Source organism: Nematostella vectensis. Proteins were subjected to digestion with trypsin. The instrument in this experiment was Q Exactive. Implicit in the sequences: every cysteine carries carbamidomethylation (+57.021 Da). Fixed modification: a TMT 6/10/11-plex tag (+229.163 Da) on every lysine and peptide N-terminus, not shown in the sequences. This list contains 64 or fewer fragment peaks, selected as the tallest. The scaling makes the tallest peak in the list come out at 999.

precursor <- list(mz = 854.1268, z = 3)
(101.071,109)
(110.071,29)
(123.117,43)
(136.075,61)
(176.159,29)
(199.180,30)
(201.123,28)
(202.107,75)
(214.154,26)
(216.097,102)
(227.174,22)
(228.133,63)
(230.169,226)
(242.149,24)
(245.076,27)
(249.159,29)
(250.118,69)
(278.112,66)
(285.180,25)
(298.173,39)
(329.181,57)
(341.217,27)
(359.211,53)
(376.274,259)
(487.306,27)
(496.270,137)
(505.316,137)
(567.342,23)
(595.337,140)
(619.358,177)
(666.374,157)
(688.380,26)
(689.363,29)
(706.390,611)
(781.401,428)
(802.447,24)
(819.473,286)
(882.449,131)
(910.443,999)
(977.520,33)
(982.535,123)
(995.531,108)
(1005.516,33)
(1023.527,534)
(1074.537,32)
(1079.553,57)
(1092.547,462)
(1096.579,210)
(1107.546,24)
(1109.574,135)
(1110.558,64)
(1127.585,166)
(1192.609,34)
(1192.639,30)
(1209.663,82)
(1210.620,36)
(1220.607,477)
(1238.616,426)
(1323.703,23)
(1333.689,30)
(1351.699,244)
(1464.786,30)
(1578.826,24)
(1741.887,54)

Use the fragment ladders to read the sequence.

For precursor m/z 854.1268 and charge 3+: neutral mass 2559.359 Da.

y ladder, starting at 19.018 for water plus a proton, read from the C-terminus:
y1 376.274: +357.256 = K(+229.16)
y2 505.316: +129.042 = E
y3 619.358: +114.042 = N
y4 706.390: +87.032 = S
y5 819.473: +113.083 = L/I
y6 982.535: +163.062 = Y
y7 1096.579: +114.044 = N
y8 1209.663: +113.084 = L/I
Step from the final y ion to the whole peptide (MH+): 1350.70 = residues not identified by this step

The b ladder begins at 1.007 (a proton) and is read from the N-terminus:
b1 359.211: +358.204 = E with the terminal +229.16
b2 496.270: +137.059 = H
b3 595.337: +99.067 = V
b4 666.374: +71.037 = A
b5 781.401: +115.027 = D
b6 910.443: +129.042 = E
b7 1023.527: +113.084 = L/I
b8 1110.558: +87.031 = S
b9 1238.616: +128.058 = Q
b10 1351.699: +113.083 = L/I
b11 1464.786: +113.087 = L/I
b12 1578.826: +114.040 = N
b13 1741.887: +163.061 = Y

The peptide comes out as EHVADELSQLINYISNEK, calculated mass 2559.359 Da. Telling L from I takes more than these masses.

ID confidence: 99%
Ions assigned: 376.27 [y1]; 505.32 [y2]; 619.36 [y3]; 706.39 [y4]; 819.47 [y5]; 982.54 [y6]; 1096.58 [y7]; 1209.66 [y8]; 359.21 [b1]; 496.27 [b2]; 595.34 [b3]; 298.17 [b3²⁺]; 666.37 [b4]; 781.40 [b5]; 910.44 [b6]; 1023.53 [b7]; 1110.56 [b8]; 1238.62 [b9]; 1351.70 [b10]; 1464.79 [b11]; 1578.83 [b12]; 1741.89 [b13]; 487.31 [y2-H2O]; 688.38 [y4-H2O]; 689.36 [y4-NH3]; 802.45 [y5-NH3]; 1079.55 [y7-NH3]; 1192.64 [y8-NH3]; 1005.52 [b7-H2O]; 1092.55 [b8-H2O]; 1220.61 [b9-H2O]; 1333.69 [b10-H2O]; 567.34 [a3]; 882.45 [a6]; 995.53 [a7]; 1210.62 [a9]; 1323.70 [a10]; 199.18 [int(LI-CO)]; 201.12 [int(LS)]; 214.15 [int(QL-CO)]; 216.10 [int(SQ)]; 227.17 [int(LI)]; 228.13 [int(IN)]; 242.15 [int(QL)]; 245.08 [int(DE)]; 250.12 [int(NY-CO)]; 278.11 [int(NY)]; 329.18 [int(LSQ)]; 341.22 [int(LIN)]; 101.07 [imm. Q]; 110.07 [imm. H]; 136.08 [imm. Y]; 230.17 [tag ion]